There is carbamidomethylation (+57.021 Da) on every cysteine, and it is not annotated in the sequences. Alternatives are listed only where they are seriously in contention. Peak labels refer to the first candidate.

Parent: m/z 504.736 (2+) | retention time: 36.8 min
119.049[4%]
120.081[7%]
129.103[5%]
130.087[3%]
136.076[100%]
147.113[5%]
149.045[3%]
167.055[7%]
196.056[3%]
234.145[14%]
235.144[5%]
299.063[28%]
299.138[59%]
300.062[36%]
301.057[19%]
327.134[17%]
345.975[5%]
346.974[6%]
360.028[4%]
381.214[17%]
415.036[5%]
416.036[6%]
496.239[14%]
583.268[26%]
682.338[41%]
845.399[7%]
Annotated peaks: y1 (147.113); y2 (234.145); y3 (381.214); y4 (496.239); y5 (583.268); y6 (682.338); y7 (845.399); b2 (327.134); y1-H2O (129.103); y1-NH3 (130.087); a2 (299.138); immonium F (120.081); immonium Y (136.076)
Match: YYVSN[Deamidated]FSK
Confidence in the match: 0.99
Mods: deamidation on N5; Share of listed intensity explained: 71%; Order not shown by the fragments: none

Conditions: The sample originates from Homo sapiens. Digest: trypsin. Fragmentation: HCD.